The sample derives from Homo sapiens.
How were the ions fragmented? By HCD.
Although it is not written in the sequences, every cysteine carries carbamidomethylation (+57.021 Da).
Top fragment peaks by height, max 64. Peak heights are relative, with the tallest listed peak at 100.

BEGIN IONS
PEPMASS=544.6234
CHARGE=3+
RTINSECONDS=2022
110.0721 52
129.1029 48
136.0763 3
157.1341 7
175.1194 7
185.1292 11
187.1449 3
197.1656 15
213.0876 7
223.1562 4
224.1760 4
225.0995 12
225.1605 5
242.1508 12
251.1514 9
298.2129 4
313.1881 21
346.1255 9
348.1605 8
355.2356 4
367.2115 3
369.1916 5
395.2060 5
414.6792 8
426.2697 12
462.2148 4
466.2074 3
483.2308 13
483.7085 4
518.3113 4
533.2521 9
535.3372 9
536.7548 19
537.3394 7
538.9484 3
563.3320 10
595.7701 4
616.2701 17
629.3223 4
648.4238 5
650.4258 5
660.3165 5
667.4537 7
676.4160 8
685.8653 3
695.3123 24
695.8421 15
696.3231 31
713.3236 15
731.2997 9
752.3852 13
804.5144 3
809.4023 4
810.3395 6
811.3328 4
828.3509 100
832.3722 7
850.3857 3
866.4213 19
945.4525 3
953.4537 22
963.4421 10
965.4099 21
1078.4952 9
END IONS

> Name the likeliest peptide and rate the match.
{"KLALQLHPDRNPDD": 0.99}

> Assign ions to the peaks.
346.13 (y3), 616.27 (y5), 731.30 (y6), 828.35 (y7), 414.68 (y7++), 965.41 (y8), 1078.50 (y9), 660.32 (y11++), 695.84 (y12++), 752.39 (y13++), 667.45 (b6), 804.51 (b7), 810.34 (y7-H2O), 224.18 (b2-H2O), 225.16 (b2-NH3), 537.34 (b5-NH3), 650.43 (b6-NH3), 538.95 (parent-NH3+++), 157.13 (internal LA-CO), 185.13 (internal LA), 213.09 (internal PD), 223.16 (internal LH-CO), 242.15 (internal LQ), 251.15 (internal LH), 298.21 (internal LAL), 313.19 (internal ALQ), 355.24 (internal LQL), 369.19 (internal PDR), 426.27 (internal LALQ), 483.23 (internal PDRN), 695.31 (internal PDRNPD), 110.07 (imm H)

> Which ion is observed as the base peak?
m/z 828.3509 is due to y7, that is, the last 7 residues (PDRNPDD), charge 1+.

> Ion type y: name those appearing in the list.
y3, y5, y6, y7, y8, y9, y11, y12 and y13.

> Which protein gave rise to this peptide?
DnaJ homolog subfamily B member 11 (DNAJB11, Q9UBS4), residues 47 to 60.